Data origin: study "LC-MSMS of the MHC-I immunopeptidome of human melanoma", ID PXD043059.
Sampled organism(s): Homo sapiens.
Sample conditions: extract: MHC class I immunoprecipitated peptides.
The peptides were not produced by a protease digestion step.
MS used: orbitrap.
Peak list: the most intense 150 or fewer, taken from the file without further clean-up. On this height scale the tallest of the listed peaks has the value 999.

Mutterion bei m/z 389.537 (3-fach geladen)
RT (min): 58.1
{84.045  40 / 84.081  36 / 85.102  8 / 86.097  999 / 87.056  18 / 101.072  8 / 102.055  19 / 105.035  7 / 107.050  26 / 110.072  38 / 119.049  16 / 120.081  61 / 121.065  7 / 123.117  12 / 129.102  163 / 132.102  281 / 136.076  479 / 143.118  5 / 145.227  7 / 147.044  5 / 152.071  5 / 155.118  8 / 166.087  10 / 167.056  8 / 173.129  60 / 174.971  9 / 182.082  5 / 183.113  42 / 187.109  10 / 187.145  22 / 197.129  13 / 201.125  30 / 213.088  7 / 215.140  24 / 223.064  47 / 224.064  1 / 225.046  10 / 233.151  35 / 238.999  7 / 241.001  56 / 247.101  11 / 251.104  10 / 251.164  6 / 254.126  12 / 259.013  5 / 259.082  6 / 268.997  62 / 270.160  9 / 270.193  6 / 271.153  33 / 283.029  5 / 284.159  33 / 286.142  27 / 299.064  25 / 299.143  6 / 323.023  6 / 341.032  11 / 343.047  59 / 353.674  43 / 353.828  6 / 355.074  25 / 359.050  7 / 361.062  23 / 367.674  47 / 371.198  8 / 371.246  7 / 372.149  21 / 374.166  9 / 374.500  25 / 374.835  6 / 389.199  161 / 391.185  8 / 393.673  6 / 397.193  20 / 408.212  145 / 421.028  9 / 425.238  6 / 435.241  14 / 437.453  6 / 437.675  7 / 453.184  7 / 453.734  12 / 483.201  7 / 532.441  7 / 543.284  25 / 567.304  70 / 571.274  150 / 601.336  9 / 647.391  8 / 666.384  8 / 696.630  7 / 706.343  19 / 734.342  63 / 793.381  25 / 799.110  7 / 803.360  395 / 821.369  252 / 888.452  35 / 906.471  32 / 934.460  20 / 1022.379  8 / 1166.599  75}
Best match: NRHYYSITI
Confidence: firm, 99%
Modified residues: none; Elemental formula: C53H79N15O15; Calculated mass: 1165.5880 Da; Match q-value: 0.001; Residues whose order the peaks leave open: N1-R2
Peaks accounted for: immonium L/I = 86.097, immonium Y = 136.076, b6-H2O = 803.360, y1 = 132.102, b6 = 821.369, b4 = 571.274, b3 = 408.212, parent = 1166.599, b5 = 734.342, int SI-CO = 173.129, b5 2+ = 367.674, int SI-H2O = 183.113, immonium H = 110.072, y2 = 233.151, b2 = 271.153, int SI = 201.125, b4 2+ = 286.142, a4 = 543.284, a6 = 793.381, y2-H2O = 215.140, b7 = 934.460, a5 = 706.343, a1 = 87.056, b2-NH3 = 254.126, int YS = 251.104, b3-NH3 = 391.185